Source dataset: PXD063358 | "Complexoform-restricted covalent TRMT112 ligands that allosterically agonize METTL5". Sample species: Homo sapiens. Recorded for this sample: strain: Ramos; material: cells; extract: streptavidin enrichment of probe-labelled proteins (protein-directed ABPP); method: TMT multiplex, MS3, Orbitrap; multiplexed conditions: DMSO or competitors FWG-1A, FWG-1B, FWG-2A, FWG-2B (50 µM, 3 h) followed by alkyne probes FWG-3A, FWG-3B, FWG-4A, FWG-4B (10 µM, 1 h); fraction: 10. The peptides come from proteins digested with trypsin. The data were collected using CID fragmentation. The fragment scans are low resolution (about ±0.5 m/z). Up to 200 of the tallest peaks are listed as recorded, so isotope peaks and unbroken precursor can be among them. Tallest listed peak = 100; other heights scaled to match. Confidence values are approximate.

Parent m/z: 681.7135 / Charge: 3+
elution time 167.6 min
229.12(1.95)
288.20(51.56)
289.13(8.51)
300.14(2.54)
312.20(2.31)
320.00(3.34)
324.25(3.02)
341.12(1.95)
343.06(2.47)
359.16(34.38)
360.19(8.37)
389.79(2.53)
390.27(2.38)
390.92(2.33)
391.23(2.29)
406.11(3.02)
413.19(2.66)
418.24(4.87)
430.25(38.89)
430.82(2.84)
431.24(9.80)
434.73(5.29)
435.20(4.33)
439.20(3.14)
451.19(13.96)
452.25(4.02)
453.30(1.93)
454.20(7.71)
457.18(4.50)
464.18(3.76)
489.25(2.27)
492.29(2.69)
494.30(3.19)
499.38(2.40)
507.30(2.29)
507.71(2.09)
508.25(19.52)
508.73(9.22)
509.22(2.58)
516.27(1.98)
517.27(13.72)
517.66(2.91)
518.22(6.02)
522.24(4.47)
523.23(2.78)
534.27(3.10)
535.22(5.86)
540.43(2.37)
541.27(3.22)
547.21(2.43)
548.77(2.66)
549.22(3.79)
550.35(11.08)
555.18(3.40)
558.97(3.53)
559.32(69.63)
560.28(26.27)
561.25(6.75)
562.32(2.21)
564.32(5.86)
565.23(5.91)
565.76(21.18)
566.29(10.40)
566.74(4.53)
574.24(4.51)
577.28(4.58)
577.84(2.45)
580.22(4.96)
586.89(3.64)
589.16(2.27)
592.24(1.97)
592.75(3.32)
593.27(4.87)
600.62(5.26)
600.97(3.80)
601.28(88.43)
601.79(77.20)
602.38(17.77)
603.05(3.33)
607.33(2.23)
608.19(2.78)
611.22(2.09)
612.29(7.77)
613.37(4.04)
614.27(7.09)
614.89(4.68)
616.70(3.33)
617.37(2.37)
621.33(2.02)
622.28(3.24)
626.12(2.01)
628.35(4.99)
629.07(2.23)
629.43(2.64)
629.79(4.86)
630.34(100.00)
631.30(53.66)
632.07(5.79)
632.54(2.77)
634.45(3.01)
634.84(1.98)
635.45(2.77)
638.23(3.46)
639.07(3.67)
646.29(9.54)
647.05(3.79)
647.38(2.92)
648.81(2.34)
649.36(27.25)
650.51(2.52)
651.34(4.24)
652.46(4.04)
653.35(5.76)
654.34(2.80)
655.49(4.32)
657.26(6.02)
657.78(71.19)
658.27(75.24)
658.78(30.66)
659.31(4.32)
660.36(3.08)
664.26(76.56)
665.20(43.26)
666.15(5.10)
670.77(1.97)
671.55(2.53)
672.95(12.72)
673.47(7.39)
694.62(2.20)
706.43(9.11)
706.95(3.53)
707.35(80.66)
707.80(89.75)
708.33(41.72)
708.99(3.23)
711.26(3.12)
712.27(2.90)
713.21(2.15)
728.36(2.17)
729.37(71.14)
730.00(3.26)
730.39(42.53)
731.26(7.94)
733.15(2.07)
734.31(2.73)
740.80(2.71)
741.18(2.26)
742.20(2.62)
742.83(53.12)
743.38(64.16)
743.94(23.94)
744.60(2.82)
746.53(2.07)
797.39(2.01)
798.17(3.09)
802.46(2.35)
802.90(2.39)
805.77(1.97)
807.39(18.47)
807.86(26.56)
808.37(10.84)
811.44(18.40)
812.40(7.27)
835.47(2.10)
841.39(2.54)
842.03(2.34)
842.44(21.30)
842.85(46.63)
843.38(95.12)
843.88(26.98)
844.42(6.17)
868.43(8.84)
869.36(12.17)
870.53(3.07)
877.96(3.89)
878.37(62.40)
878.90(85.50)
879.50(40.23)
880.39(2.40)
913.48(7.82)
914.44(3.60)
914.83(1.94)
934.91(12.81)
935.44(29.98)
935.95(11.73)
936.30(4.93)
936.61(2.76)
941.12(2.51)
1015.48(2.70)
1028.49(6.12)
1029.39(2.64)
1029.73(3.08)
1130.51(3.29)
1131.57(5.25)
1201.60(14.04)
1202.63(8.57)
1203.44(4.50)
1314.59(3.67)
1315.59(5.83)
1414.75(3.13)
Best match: [TMTpro]-LVYMGFDALVAEAALR
Confidence: almost certain
Alternatives: none close
Molecular formula: C88[13C]7H152N20[15N]2O25S
Matched intensity: 46%
Backbone bonds with an ion: 14 of 15
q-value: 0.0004
Source protein: NEDD8 ultimate buster 1 (NUB1, Q9Y5A7)
Stretches of unproven order: Y3-M4
Ions assigned: 288.20 (y2+), 359.16 (y3+), 430.25 (y4+), 559.32 (y5+), 630.34 (y6+), 729.37 (y7+), 842.44 (y8+), 913.48 (y9+), 1028.49 (y10+), 418.24 (b1+), 517.27 (b2+), 811.44 (b4+), 868.43 (b5+), 1015.48 (b6+), 508.25 (b6++), 1130.51 (b7+), 565.76 (b7++), 1201.60 (b8+), 601.28 (b8++), 658.27 (b9++), 707.80 (b10++), 743.38 (b11++), 807.86 (b12++), 843.38 (b13++), 878.90 (b14++), 935.44 (b15++), 869.36 (b14-H2O++), 390.27 (a1+), 360.19 (y3+ isotope), 560.28 (y5+ isotope), 631.30 (y6+ isotope), 812.40 (b4+ isotope), 914.44 (y9+ isotope), 1029.39 (y10+ isotope), 1202.63 (b8+ isotope)